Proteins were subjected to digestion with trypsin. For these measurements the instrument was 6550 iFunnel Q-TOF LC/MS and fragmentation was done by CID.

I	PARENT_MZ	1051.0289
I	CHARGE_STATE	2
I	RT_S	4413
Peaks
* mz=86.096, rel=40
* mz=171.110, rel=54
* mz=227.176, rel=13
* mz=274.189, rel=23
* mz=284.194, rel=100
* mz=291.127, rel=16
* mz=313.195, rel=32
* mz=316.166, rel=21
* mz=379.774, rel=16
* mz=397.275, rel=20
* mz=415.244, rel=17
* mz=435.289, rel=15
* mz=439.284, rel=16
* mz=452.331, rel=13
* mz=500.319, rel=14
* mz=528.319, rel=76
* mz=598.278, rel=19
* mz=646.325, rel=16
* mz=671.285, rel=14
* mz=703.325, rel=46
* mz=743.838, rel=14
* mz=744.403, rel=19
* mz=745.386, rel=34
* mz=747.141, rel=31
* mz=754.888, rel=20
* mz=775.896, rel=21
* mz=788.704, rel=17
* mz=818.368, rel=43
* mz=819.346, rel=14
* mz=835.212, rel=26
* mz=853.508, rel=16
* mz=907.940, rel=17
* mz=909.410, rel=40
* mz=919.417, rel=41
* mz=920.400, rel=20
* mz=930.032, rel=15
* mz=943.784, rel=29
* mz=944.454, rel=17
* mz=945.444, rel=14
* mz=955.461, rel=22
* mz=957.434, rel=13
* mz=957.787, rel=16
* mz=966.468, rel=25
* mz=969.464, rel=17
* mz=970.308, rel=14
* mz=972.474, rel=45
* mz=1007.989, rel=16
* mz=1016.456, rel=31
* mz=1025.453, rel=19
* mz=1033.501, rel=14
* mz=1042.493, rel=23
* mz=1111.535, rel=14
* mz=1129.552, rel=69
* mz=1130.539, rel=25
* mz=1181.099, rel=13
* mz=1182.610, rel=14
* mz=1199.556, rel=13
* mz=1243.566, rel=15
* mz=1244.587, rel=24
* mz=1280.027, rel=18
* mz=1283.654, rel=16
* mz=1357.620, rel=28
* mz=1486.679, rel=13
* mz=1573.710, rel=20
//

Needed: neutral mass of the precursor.
By the relation M = (m/z − 1.00728) × 2, M is 2100.043 Da.

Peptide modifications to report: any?
No modifications to list.

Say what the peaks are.
y2 = 274.189, y6 = 703.325, y7 = 818.368, y8 = 919.417, y10 = 1129.552, y11 = 1243.566, y12 = 1357.620, y13 = 1486.679, y13 2+ = 743.838, y14 = 1573.710, y16 2+ = 909.410, b2 = 171.110, b3 = 284.194, b4 = 397.275, b5 = 528.319, b7 = 744.403, b9 = 972.474, b11 = 1182.610, b12 = 1283.654, y10-H2O = 1111.535, y17-NH3 2+ = 957.434, b9-NH3 = 955.461, precursor-NH3 2+ = 1042.493, LL internal = 227.176, imm(L/I) = 86.096

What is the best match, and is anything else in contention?
AVLLMSENNPLTDDQGEVR, fairly high